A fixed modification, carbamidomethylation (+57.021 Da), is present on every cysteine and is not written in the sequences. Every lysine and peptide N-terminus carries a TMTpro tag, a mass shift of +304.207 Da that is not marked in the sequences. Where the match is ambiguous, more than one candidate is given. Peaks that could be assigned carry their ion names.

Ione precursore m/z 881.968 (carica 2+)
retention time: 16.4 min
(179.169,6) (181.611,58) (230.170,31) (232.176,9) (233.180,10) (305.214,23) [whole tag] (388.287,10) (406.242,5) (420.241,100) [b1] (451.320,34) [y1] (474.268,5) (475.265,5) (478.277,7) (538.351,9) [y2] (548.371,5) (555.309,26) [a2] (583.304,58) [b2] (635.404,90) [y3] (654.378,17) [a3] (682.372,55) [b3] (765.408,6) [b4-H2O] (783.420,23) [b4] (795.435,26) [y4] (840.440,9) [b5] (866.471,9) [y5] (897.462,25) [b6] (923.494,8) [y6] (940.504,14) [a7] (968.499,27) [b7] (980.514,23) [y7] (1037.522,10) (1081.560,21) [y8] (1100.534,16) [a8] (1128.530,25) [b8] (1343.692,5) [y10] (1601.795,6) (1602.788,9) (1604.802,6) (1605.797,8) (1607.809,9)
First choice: DYVTGGACPSK
P(correct): 99%
Calculated mass: 1761.9217 Da
Explained intensity: 77%
Cleavages seen: 10 of 10
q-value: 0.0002
Protein: Retinol dehydrogenase 13 (RDH13, Q8NBN7)
Protein positions: 23-33
Protein's organism: Homo sapiens
Precursor neutral mass: 1761.921 Da

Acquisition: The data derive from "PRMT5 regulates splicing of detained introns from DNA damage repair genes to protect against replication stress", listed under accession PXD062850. Sampled organism(s): Homo sapiens. Sample conditions: material: Merkel cell carcinoma cells. enzyme=trypsin. Instrument: Orbitrap Eclipse (fragmentation by HCD).